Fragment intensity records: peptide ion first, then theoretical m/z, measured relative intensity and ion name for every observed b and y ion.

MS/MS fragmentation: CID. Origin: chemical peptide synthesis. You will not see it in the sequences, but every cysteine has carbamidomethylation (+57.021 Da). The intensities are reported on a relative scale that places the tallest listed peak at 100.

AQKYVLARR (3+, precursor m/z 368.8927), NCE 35
166.114	3	y2^2+
175.119	3	y1
200.103	7	b2
201.632	1	y3^2+
246.134	1	b4^2+
258.174	1	y4^2+
295.668	1	b5^2+
307.708	3	y5^2+
328.198	1	b3
331.220	1	y2
352.211	1	b6^2+
389.240	20	y6^2+
402.257	1	y3
453.288	100	y7^2+
465.780	2	b8^2+
491.261	1	b4
515.341	1	y4
517.317	4	y8^2+
590.330	1	b5
614.410	1	y5
703.414	1	b6
774.451	1	b7
777.473	1	y6

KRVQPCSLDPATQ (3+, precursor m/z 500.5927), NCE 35
147.076	8	y1
248.124	14	y2
285.203	1	b2
305.195	1	b5^2+
319.161	1	y3
384.272	1	b3
385.211	4	b6^2+
416.214	2	y4
428.727	3	b7^2+
485.269	10	b8^2+
512.330	2	b4
531.241	1	y5
542.782	69	b9^2+
591.308	2	b10^2+
609.383	1	b5
626.827	27	b11^2+
644.325	1	y6
677.351	100	b12^2+
686.338	18	y12^2+
731.357	1	y7
769.414	1	b6
856.446	1	b7
891.388	1	y8
969.530	1	b8
988.440	1	y9
1084.557	1	b9
1181.609	1	b10

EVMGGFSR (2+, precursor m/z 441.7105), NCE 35
175.119	5	y1
229.118	9	b2
262.135	46	y5^2+
262.151	46	y2
327.655	100	y6^2+
360.159	3	b3
377.189	1	y7^2+
409.219	23	y3
417.180	1	b4
466.241	21	y4
474.202	1	b5
523.262	64	y5
621.270	2	b6
654.303	31	y6
708.302	1	b7
753.371	1	y7

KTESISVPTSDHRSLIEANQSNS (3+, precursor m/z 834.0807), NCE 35
307.125	1	y3
323.674	1	b6^2+
359.193	18	b3
373.208	1	b7^2+
435.183	6	y4
446.225	1	b4
472.258	6	b9^2+
549.226	7	y5
559.309	14	b5
573.288	6	b11^2+
609.807	4	y11^2+
620.263	9	y6
646.341	7	b6
678.337	20	y12^2+
719.868	20	b13^2+
735.850	15	y13^2+
745.409	20	b7
749.306	33	y7
763.384	14	b14^2+
779.366	10	y14^2+
819.926	22	b15^2+
842.462	1	b8
862.390	6	y8
876.468	90	b16^2+
878.416	32	y16^2+
927.951	14	y17^2+
940.989	65	b17^2+
943.509	7	b9
971.467	30	y18^2+
975.474	2	y9
976.508	42	b18^2+
1030.542	49	b10
1033.529	43	b19^2+
1062.506	15	y10
1071.525	49	y20^2+
1097.559	49	b20^2+
1136.046	15	y21^2+
1141.075	26	b21^2+
1145.568	20	b11
1186.570	100	y22^2+
1218.607	5	y11
1282.627	3	b12
1355.666	4	y12
1470.693	7	y13
1557.725	1	y14
1755.826	3	y16
1854.894	1	y17

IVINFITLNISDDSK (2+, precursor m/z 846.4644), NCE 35
326.244	3	b3
349.172	4	y3
440.287	4	b4
446.225	2	y8^2+
464.199	18	y4
551.231	36	y5
553.290	1	y10^2+
587.355	32	b5
626.825	1	y11^2+
664.315	16	y6
683.846	14	y12^2+
700.439	20	b6
740.388	24	y13^2+
778.358	92	y7
801.487	14	b7
891.442	35	y8
914.571	22	b8
992.490	100	y9
1028.614	10	b9
1105.573	77	y10
1141.698	26	b10
1228.730	11	b11
1252.642	23	y11
1343.757	4	b12
1366.685	30	y12
1458.784	3	b13
1479.769	18	y13
1545.816	3	b14
1578.837	1	y14

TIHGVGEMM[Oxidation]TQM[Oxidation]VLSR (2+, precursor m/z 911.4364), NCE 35
262.151	1	y2
352.198	7	b3
375.235	4	y3
409.219	5	b4
474.303	4	y4
508.288	14	b5
537.241	1	b10^2+
565.309	3	b6
601.271	1	b11^2+
621.339	5	y5
657.796	1	y11^2+
694.352	6	b7
735.841	6	y13^2+
749.397	6	y6
804.371	100	y14^2+
824.381	3	b15^2+
825.392	2	b8
850.445	10	y7
860.913	5	y15^2+
972.428	6	b9
1073.475	5	b10
1128.521	11	y9
1201.534	3	b11
1257.564	8	y10
1314.585	37	y11
1348.569	2	b12
1447.638	5	b13
1470.675	29	y13
1560.722	11	b14
1607.734	1	y14
1647.754	2	b15

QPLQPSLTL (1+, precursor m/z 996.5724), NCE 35
339.203	13	b3
346.234	1	y3
433.266	1	y4
467.261	25	b4
530.318	100	y5
564.314	1	b5
651.346	2	b6
658.377	16	y6
764.430	28	b7
771.461	9	y7
865.478	26	b8
868.514	5	y8

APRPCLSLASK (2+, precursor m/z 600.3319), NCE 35
169.097	1	b2
234.145	26	y2
253.153	1	y5^2+
291.644	1	b5^2+
305.182	17	y3
309.695	1	y6^2+
325.198	8	b3
348.187	1	b6^2+
389.710	1	y7^2+
391.703	6	b7^2+
418.266	7	y4
422.251	1	b4
438.236	2	y8^2+
448.245	16	b8^2+
483.763	19	b9^2+
505.298	10	y5
516.287	11	y9^2+
527.279	8	b10^2+
564.813	8	y10^2+
582.282	21	b5
618.382	3	y6
695.366	15	b6
778.413	1	y7
782.398	22	b7
875.466	28	y8
895.482	49	b8
966.519	100	b9
1031.567	1	y9
1053.551	49	b10
1128.619	1	y10

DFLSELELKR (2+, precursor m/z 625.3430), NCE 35
175.119	1	y1
263.103	28	b2
303.214	6	y2
329.716	5	y5^2+
376.187	12	b3
394.237	2	y6^2+
416.298	19	y3
437.753	25	y7^2+
463.219	5	b4
494.295	64	y8^2+
545.341	24	y4
567.830	74	y9^2+
592.261	4	b5
658.425	37	y5
705.345	4	b6
787.467	28	y6
834.388	7	b7
874.499	100	y7
947.472	5	b8
987.583	24	y8
1075.567	1	b9

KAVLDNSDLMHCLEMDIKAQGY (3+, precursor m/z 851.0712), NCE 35
239.103	1	y2
264.163	1	b5^2+
299.208	3	b3
321.184	1	b6^2+
340.192	3	y6^2+
367.161	5	y3
412.292	7	b4
422.214	3	b8^2+
438.198	6	y4
463.226	3	y8^2+
527.319	14	b5
544.276	4	b10^2+
566.293	21	y5
584.289	4	y10^2+
612.806	14	b11^2+
641.362	8	b6
664.305	6	y11^2+
679.377	54	y6
692.821	38	b12^2+
728.394	15	b7
732.834	33	y12^2+
749.363	32	b13^2+
794.404	36	y7
798.354	13	y13^2+
813.884	66	b14^2+
843.421	12	b8
879.405	24	b15^2+
912.410	9	y15^2+
925.445	21	y8
936.918	91	b16^2+
956.505	14	b9
993.460	100	b17^2+
1012.947	13	y17^2+
1054.487	28	y9
1057.508	21	b18^2+
1070.461	30	y18^2+
1087.545	30	b10
1093.026	18	b19^2+
1127.003	30	y19^2+
1167.571	22	y10
1176.537	32	y20^2+
1185.566	19	b21^2+
1212.056	42	y21^2+
1224.604	12	b11
1327.602	14	y11
1384.635	3	b12
1464.661	3	y12
1497.719	1	b13
1595.702	1	y13
1626.761	1	b14
1708.786	1	y14
1757.802	1	b15
1872.829	1	b16
1985.913	1	b17

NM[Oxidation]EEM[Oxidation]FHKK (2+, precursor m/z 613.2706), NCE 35
262.086	23	b2
275.208	17	y2
280.171	3	y4^2+
391.128	25	b3
412.267	13	y3
418.210	11	y6^2+
476.170	10	b7^2+
520.171	20	b4
540.218	89	b8^2+
556.249	97	y8^2+
559.335	100	y4
667.206	19	b5
706.370	31	y5
814.275	5	b6
835.413	30	y6
951.333	35	b7
964.456	81	y7
1079.428	39	b8
1111.491	1	y8

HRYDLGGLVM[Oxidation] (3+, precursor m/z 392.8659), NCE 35
147.587	1	b2^2+
166.053	43	y1
229.119	1	b3^2+
265.122	12	y2
286.632	1	b4^2+
294.167	1	b2
343.174	1	b5^2+
371.685	48	b6^2+
378.206	1	y3
400.196	3	b7^2+
435.227	1	y4
456.738	100	b8^2+
457.231	100	b3
506.272	68	b9^2+
520.266	1	y9^2+
572.258	1	b4
605.333	1	y6
685.342	1	b5
720.360	1	y7
742.363	1	b6
799.385	1	b7
883.423	1	y8
912.469	6	b8

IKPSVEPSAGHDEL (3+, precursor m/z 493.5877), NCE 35
170.123	1	b3^2+
242.186	17	b2
257.119	1	y4^2+
261.145	1	y2
263.173	1	b5^2+
321.148	2	y6^2+
327.695	25	b6^2+
339.239	1	b3
364.664	1	y7^2+
376.171	4	y3
376.221	4	b7^2+
413.190	100	y8^2+
419.737	5	b8^2+
426.271	1	b4
455.256	5	b9^2+
477.712	3	y9^2+
483.766	1	b10^2+
513.230	1	y4
525.340	3	b5
527.246	1	y10^2+
552.296	1	b11^2+
570.252	10	y5
619.288	40	y12^2+
641.289	7	y6
654.382	42	b6
674.331	22	b13^2+
683.336	4	y13^2+
728.321	5	y7
751.435	1	b7
825.374	20	y8
838.467	1	b8
909.504	1	b9
954.416	1	y9
1053.485	1	y10
1140.517	1	y11

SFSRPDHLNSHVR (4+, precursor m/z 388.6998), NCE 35
137.754	1	y3^3+
175.119	1	y1
204.779	1	y5^3+
235.108	4	b2
239.624	1	b4^2+
242.473	1	y6^3+
249.643	1	y4^2+
274.187	1	y2
276.465	1	b7^3+
288.150	3	b5^2+
288.160	3	y7^3+
306.664	1	y5^2+
314.159	1	b8^3+
322.140	1	b3
326.502	1	y8^3+
345.664	1	b6^2+
352.174	1	b9^3+
358.853	1	y9^3+
363.206	3	y6^2+
381.184	1	b10^3+
410.887	1	y10^3+
411.246	2	y3
414.193	1	b7^2+
426.871	1	b11^3+
431.736	2	y7^2+
439.897	100	y11^3+
459.893	1	b12^3+
470.735	1	b8^2+
478.241	1	b4
488.920	14	y12^3+
489.249	14	y8^2+
498.278	2	y4
527.757	1	b9^2+
537.776	1	y9^2+
571.273	1	b10^2+
575.294	1	b5
612.321	2	y5
639.802	1	b11^2+
659.342	1	y11^2+
689.337	1	b12^2+
690.321	1	b6
725.405	1	y6
732.876	1	y12^2+
827.379	1	b7
862.464	1	y7
940.464	1	b8